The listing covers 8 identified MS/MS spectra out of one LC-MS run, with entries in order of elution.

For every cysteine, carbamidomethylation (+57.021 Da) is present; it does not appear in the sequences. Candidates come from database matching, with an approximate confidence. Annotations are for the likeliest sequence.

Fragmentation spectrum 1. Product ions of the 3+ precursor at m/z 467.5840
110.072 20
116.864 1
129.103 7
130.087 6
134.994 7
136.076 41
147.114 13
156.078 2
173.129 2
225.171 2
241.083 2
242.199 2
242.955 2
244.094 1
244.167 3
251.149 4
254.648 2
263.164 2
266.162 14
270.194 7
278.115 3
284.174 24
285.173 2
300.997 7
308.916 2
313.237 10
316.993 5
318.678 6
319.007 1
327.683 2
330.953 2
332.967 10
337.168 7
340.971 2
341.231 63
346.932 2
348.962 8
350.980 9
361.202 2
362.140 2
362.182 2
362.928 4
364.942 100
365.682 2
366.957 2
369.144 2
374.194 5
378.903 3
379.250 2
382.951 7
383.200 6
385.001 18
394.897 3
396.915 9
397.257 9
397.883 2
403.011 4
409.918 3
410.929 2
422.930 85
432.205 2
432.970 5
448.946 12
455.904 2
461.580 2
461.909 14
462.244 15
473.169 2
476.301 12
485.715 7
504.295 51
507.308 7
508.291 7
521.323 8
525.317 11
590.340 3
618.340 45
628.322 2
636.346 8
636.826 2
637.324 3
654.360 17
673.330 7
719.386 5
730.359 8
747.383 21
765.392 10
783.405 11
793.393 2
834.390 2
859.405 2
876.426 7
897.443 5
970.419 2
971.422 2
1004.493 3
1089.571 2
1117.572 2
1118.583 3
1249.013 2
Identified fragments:
* 147.114 = y1 +K
* 284.174 = y2 +H
* 397.257 = y3 +I
* 525.317 = y4 +Q
* 263.164 = y4++
* 654.360 = y5 +E
* 327.683 = y5++
* 783.405 = y6 +E
* 897.443 = y7 +N
* 270.194 = b2 +RL
* 341.231 = b3 +A
* 504.295 = b4 +Y
* 618.340 = b5 +N
* 747.383 = b6 +E
* 374.194 = b6++
* 876.426 = b7 +E
* 1004.493 = b8 +Q
* 1117.572 = b9 +I
* 129.103 = y1-H2O
* 130.087 = y1-NH3
* 266.162 = y2-H2O
* 379.250 = y3-H2O
* 507.308 = y4-H2O
* 508.291 = y4-NH3
* 254.648 = y4-NH3++
* 636.346 = y5-H2O
* 318.678 = y5-H2O++
* 765.392 = y6-H2O
* 383.200 = y6-H2O++
* 730.359 = b6-NH3
* 365.682 = b6-NH3++
* 859.405 = b7-NH3
* 242.199 = a2
* 313.237 = a3
* 476.301 = a4
* 590.340 = a5
* 719.386 = a6
* 1089.571 = a9
* 461.580 = parent-H2O+++
* 461.909 = parent-NH3+++
* 244.094 = internal-NE
* 251.149 = internal-IH
* 278.115 = internal-YN
* 110.072 = imm. H
* 136.076 = imm. Y
* 462.244 = parent-NH3+++ isotope
* 1118.583 = b9 isotope
Call: RLAYNEEQIHK
Estimated confidence: 99%
Chemical formula: C61H97N19O19
Precursor error: +6.7 ppm

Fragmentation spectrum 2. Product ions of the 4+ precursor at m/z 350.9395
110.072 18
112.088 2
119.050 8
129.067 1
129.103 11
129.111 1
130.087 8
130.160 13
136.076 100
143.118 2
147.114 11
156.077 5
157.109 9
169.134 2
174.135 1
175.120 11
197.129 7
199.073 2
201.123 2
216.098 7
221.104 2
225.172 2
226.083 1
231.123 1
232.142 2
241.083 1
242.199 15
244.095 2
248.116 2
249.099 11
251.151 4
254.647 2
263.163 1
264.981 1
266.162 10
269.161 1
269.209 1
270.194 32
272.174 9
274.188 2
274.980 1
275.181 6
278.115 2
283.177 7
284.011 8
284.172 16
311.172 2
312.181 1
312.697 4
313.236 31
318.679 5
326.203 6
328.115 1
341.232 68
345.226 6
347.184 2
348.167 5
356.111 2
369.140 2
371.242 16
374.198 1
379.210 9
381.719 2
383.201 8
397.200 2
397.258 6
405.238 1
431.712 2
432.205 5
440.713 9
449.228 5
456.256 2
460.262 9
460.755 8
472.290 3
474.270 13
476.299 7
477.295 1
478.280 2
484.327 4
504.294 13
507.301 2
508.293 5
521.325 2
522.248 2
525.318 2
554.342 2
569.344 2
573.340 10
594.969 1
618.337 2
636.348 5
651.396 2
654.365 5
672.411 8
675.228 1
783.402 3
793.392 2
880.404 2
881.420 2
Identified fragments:
* 147.114 = y1 +K
* 284.172 = y2 +H
* 397.258 = y3 +I
* 525.318 = y4 +Q
* 263.163 = y4++
* 654.365 = y5 +E
* 783.402 = y6 +E
* 449.228 = y7++ +N
* 270.194 = b2 +RL
* 341.232 = b3 +A
* 504.294 = b4 +Y
* 618.337 = b5 +N
* 374.198 = b6++ +E
* 129.103 = y1-H2O
* 130.087 = y1-NH3
* 266.162 = y2-H2O
* 508.293 = y4-NH3
* 254.647 = y4-NH3++
* 636.348 = y5-H2O
* 318.679 = y5-H2O++
* 383.201 = y6-H2O++
* 440.713 = y7-NH3++
* 522.248 = y8-NH3++
* 242.199 = a2
* 313.236 = a3
* 476.299 = a4
* 216.098 = internal-NE-CO
* 226.083 = internal-NE-H2O
* 244.095 = internal-NE
* 251.151 = internal-IH
* 278.115 = internal-YN
* 379.210 = internal-QIH
* 110.072 = imm. H
* 112.088 = imm. R-NH3
* 136.076 = imm. Y
Call: RLAYNEEQIHK
Estimated confidence: 99%
Chemical formula: C61H97N19O19
Precursor error: +5.8 ppm

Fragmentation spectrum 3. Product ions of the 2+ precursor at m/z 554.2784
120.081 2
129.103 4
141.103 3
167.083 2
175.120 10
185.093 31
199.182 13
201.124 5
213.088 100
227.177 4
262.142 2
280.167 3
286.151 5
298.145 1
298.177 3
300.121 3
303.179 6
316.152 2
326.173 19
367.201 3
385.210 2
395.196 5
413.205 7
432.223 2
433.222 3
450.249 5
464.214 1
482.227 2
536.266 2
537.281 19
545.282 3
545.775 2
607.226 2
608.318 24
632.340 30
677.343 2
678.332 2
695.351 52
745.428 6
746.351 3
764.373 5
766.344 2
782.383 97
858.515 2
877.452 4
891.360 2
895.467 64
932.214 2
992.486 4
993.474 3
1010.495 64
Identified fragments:
* 175.120 = y1 +R
* 303.179 = y2 +Q
* 450.249 = y3 +F
* 537.281 = y4 +S
* 608.318 = y5 +A
* 695.351 = y6 +S
* 782.383 = y7 +S
* 895.467 = y8 +L
* 1010.495 = y9 +D
* 213.088 = b2 +PD
* 326.173 = b3 +L
* 413.205 = b4 +S
* 286.151 = y2-NH3
* 433.222 = y3-NH3
* 677.343 = y6-H2O
* 764.373 = y7-H2O
* 877.452 = y8-H2O
* 992.486 = y9-H2O
* 993.474 = y9-NH3
* 395.196 = b4-H2O
* 482.227 = b5-H2O
* 185.093 = a2
* 298.177 = a3
* 385.210 = a4
* 201.124 = internal-LS
* 316.152 = internal-DLS
* 120.081 = imm. F
Call: PDLSSASFQR
Estimated confidence: 99%
Chemical formula: C47H74N14O17
Precursor error: +6.0 ppm

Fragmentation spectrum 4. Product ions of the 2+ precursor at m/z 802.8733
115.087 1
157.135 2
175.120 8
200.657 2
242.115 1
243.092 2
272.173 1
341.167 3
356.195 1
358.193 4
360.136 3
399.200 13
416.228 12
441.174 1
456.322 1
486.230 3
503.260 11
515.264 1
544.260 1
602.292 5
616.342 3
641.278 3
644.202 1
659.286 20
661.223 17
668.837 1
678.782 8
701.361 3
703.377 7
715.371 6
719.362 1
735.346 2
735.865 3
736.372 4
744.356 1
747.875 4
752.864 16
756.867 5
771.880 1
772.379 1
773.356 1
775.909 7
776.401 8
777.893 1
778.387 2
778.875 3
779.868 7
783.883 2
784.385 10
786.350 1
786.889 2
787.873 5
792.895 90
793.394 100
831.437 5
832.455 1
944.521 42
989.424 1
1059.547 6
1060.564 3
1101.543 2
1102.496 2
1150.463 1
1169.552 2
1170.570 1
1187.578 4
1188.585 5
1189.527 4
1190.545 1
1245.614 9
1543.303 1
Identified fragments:
* 175.120 = y1 +R
* 416.228 = y4 +PGS
* 503.260 = y5 +S
* 616.342 = y6 +I
* 703.377 = y7 +S
* 831.437 = y8 +Q
* 944.521 = y9 +L
* 1059.547 = y10 +D
* 1188.585 = y11 +E
* 1245.614 = y12 +G
* 701.361 = y13++ +R
* 989.424 = b8
* 1102.496 = b9 +I
* 1189.527 = b10 +S
* 399.200 = y4-NH3
* 486.230 = y5-NH3
* 242.115 = internal-SPG
Call: (carb)-CRGEDLQSISPGSR
Estimated confidence: 90%
Chemical formula: C62H105N23O25S
Precursor error: -3.3 ppm

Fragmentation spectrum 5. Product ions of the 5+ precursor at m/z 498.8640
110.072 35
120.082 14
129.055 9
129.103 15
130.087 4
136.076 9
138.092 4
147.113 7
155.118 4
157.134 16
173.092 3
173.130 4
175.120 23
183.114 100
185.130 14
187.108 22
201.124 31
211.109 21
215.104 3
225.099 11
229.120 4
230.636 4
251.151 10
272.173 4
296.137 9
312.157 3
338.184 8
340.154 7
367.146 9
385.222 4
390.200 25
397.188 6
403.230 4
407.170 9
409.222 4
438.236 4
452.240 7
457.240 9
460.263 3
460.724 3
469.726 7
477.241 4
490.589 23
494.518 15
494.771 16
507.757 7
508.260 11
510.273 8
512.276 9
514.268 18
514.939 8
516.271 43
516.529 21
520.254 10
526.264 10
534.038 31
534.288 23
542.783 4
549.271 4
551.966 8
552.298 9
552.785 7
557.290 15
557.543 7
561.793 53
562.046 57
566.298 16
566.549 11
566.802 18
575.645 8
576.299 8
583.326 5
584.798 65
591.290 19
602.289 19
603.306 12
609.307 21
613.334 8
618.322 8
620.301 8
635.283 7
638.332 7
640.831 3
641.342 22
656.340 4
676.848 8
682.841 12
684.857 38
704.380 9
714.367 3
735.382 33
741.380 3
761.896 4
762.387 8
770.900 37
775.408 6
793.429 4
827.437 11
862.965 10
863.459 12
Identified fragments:
* 175.120 = y1 +R
* 460.263 = y3 +RE
* 230.636 = y3++
* 452.240 = y7++
* 516.271 = y8++ +Q
* 584.798 = y9++ +H
* 390.200 = y9+++
* 641.342 = y10++ +I
* 684.857 = y11++ +S
* 735.382 = y12++ +T
* 490.589 = y12+++
* 770.900 = y13++ +A
* 514.268 = y13+++
* 827.437 = y14++ +L
* 551.966 = y14+++
* 862.965 = y15++ +A
* 575.645 = y15+++
* 613.334 = y16+++ +L
* 229.120 = b2 +EV
* 561.793 = b11++
* 557.290 = y4-H2O
* 507.757 = y8-NH3++
* 761.896 = y13-H2O++
* 762.387 = y13-NH3++
* 211.109 = b2-H2O
* 340.154 = b3-H2O
* 635.283 = b6-H2O
* 552.785 = b11-H2O++
* 201.124 = a2
* 157.134 = internal-LA-CO
* 173.092 = internal-AT
* 185.130 = internal-LA
* 225.099 = internal-SH
* 251.151 = internal-HL
* 296.137 = internal-ASH
* 338.184 = internal-SHL
* 385.222 = internal-LDR
* 409.222 = internal-ASHL
* 457.240 = internal-QSQL
* 110.072 = imm. H
* 552.298 = y14+++ isotope
* 863.459 = y15++ isotope
Call: EVEASHLALATSIHQSQLDRER
Estimated confidence: 99%
Chemical formula: C104H172N34O37
Precursor error: +8.6 ppm

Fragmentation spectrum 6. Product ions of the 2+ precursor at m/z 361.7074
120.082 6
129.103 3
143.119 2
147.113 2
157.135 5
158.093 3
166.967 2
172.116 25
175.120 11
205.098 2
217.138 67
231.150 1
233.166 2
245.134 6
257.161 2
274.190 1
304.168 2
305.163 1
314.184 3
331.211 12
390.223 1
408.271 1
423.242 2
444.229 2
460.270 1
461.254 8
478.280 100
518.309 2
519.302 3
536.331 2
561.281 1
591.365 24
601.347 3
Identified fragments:
* 175.120 = y1 +R
* 274.190 = y2 +V
* 331.211 = y3 +G
* 478.280 = y4 +F
* 591.365 = y5 +I
* 245.134 = b2 +MI
* 158.093 = y1-NH3
* 257.161 = y2-NH3
* 314.184 = y3-NH3
* 460.270 = y4-H2O
* 461.254 = y4-NH3
* 217.138 = a2
* 205.098 = internal-FG
* 304.168 = internal-FGV
* 120.082 = imm. F
Call: MIFGVR
Estimated confidence: 99%
Chemical formula: C33H55N9O7S
Precursor error: +7.9 ppm

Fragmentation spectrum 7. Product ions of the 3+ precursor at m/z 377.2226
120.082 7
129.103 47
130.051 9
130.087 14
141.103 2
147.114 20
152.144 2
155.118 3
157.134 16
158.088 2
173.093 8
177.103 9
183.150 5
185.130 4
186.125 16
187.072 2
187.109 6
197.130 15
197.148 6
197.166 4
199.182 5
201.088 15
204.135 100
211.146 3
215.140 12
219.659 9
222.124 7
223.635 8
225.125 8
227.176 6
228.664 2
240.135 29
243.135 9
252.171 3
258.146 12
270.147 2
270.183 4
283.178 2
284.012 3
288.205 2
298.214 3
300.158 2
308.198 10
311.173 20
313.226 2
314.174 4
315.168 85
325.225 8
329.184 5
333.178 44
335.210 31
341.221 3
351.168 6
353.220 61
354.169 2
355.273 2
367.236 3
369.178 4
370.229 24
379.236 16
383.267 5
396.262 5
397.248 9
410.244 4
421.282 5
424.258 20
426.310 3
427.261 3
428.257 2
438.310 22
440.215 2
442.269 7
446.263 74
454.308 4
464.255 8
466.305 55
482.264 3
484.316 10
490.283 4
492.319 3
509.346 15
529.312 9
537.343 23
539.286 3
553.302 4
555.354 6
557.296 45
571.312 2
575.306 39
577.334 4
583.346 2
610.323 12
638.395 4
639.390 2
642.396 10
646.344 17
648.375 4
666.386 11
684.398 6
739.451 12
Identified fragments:
* 147.114 = y1 +K
* 204.135 = y2 +G
* 333.178 = y3 +E
* 446.263 = y4 +L
* 223.635 = y4++
* 575.306 = y5 +E
* 646.344 = y6 +A
* 258.146 = b2 +EK
* 484.316 = b4 +LL
* 555.354 = b5 +A
* 684.398 = b6 +E
* 129.103 = y1-H2O
* 130.087 = y1-NH3
* 186.125 = y2-H2O
* 187.109 = y2-NH3
* 315.168 = y3-H2O
* 158.088 = y3-H2O++
* 428.257 = y4-H2O
* 557.296 = y5-H2O
* 240.135 = b2-H2O
* 353.220 = b3-H2O
* 466.305 = b4-H2O
* 537.343 = b5-H2O
* 666.386 = b6-H2O
* 157.134 = internal-LA-CO
* 173.093 = internal-AE-CO
* 185.130 = internal-LA
* 187.072 = internal-EG
* 199.182 = internal-LL-CO
* 201.088 = internal-AE
* 215.140 = internal-EL-CO
* 225.125 = internal-EL-H2O
* 227.176 = internal-LL
* 243.135 = internal-EL
* 298.214 = internal-LLA
* 300.158 = internal-LEG
* 314.174 = internal-LAE
* 355.273 = internal-KLL
* 426.310 = internal-KLLA
Call: EKLLAELEGK
Estimated confidence: 99%
Chemical formula: C50H88N12O17
Precursor error: +6.1 ppm

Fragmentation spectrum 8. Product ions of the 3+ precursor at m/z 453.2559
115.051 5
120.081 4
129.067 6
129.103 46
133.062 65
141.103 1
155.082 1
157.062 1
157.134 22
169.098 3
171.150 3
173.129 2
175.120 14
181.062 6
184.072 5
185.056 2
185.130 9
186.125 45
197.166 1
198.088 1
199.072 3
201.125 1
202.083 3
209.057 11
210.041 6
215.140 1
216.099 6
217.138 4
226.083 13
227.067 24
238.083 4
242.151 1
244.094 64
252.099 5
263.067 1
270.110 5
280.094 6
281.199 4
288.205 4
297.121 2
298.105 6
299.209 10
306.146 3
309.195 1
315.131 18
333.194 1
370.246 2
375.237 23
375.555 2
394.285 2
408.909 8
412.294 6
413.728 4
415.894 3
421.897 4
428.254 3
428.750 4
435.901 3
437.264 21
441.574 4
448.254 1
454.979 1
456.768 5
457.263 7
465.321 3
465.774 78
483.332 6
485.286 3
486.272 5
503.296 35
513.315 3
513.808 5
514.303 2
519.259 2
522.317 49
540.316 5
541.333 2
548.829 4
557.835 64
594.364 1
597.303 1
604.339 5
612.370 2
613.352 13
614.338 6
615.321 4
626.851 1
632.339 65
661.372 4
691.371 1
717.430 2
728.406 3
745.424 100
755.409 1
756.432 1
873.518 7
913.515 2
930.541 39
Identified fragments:
* 175.120 = y1 +R
* 288.205 = y2 +L
* 375.237 = y3 +S
* 503.296 = y4 +Q
* 632.339 = y5 +E
* 745.424 = y6 +L
* 873.518 = y7 +K
* 437.264 = y7++
* 930.541 = y8 +G
* 465.774 = y8++
* 522.317 = y9++ +L
* 557.835 = y10++ +A
* 244.094 = b2 +DQ
* 315.131 = b3 +A
* 485.286 = y4-H2O
* 486.272 = y4-NH3
* 428.254 = y7-H2O++
* 428.750 = y7-NH3++
* 913.515 = y8-NH3
* 456.768 = y8-H2O++
* 457.263 = y8-NH3++
* 513.315 = y9-H2O++
* 513.808 = y9-NH3++
* 548.829 = y10-H2O++
* 613.352 = y11-NH3++
* 226.083 = b2-H2O
* 227.067 = b2-NH3
* 297.121 = b3-H2O
* 298.105 = b3-NH3
* 216.099 = a2
* 157.134 = internal-AL-CO
* 173.129 = internal-SL-CO
* 185.130 = internal-AL
* 186.125 = internal-GK
* 201.125 = internal-SL
* 242.151 = internal-ALG
* 299.209 = internal-LGK
* 370.246 = internal-ALGK
* 412.294 = internal-LGKL
Call: DQALGKLEQSLR
Estimated confidence: 99%
Chemical formula: C57H100N18O20
Precursor error: +7.2 ppm

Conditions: Material from Homo sapiens was analysed. Digestion: trypsin. MS/MS fragmentation: HCD.